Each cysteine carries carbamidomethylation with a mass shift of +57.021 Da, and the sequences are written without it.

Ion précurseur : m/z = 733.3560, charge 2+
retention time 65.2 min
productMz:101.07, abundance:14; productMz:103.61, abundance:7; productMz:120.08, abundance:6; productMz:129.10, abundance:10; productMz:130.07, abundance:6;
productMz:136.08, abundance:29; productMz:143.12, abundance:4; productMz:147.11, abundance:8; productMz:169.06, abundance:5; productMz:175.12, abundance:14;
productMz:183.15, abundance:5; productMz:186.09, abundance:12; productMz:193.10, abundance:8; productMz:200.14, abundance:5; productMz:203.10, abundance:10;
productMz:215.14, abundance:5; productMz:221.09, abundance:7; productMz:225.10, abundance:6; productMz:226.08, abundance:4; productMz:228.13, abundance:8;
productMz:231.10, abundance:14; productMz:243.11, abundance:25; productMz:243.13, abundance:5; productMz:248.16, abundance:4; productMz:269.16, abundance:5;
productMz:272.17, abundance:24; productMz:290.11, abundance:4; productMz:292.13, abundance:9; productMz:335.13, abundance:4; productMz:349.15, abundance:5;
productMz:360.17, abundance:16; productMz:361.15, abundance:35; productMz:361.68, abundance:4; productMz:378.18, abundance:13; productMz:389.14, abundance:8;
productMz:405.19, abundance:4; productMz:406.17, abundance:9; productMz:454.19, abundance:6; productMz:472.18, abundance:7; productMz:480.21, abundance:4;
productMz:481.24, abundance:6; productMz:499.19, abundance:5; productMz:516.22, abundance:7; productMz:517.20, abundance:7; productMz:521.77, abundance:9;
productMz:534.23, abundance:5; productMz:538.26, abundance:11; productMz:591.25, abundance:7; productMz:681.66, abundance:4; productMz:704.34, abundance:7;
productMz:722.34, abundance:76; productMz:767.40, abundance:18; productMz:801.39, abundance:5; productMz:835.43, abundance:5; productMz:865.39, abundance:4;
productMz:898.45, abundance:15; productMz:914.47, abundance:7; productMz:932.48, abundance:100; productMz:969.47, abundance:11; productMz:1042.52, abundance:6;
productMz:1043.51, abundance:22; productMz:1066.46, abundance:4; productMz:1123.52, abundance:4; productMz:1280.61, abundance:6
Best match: ANGYQPLPSGPDHI
P(correct): 0.99
Elemental formula: C65H96N18O21 | Calculated mass: 1464.6997 Da | Mass error: -1.6 ppm | Precursor neutral mass: 1464.697 Da | Peptide ends: one end was not made by the enzyme
Labelled peaks:
- immonium Q, 101.07
- immonium Y, 136.08
- b(2)-NH3, 169.06
- b(2), 186.09
- GY-CO internal, 193.10
- GY internal, 221.09
- b(3)-H2O, 225.10
- b(3)-NH3, 226.08
- b(3), 243.11
- y(2), 269.16
- YQ internal, 292.13
- NGY internal, 335.13
- GYQ internal, 349.15
- y(7)++, 361.68
- a(4), 378.18
- b(4)-NH3, 389.14
- b(4), 406.17
- PSGPD internal, 454.19
- y(4), 481.24
- b(5)-H2O, 516.22
- b(5)-NH3, 517.20
- y(10)-H2O++, 521.77
- b(5), 534.23
- y(5), 538.26
- PSGPDH internal, 591.25
- y(7)-H2O, 704.34
- y(7), 722.34
- y(8), 835.43
- y(9)-H2O, 914.47
- y(9), 932.48
- y(10)-H2O, 1042.52
- y(10)-NH3, 1043.51
- y(12), 1280.61

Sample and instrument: Organism: Marchantia polymorpha. Sample conditions: run type: fraction series; material: thallus with rhizoids; pooled conditions: Tak-1, Tak-2, Mpfer-1, Mpmri-1; extract: strong cation exchange fractionation; fraction: SCX fraction 5. Protease used: trypsin. The measurements used Q Exactive Plus as the mass spectrometer and HCD for fragmentation.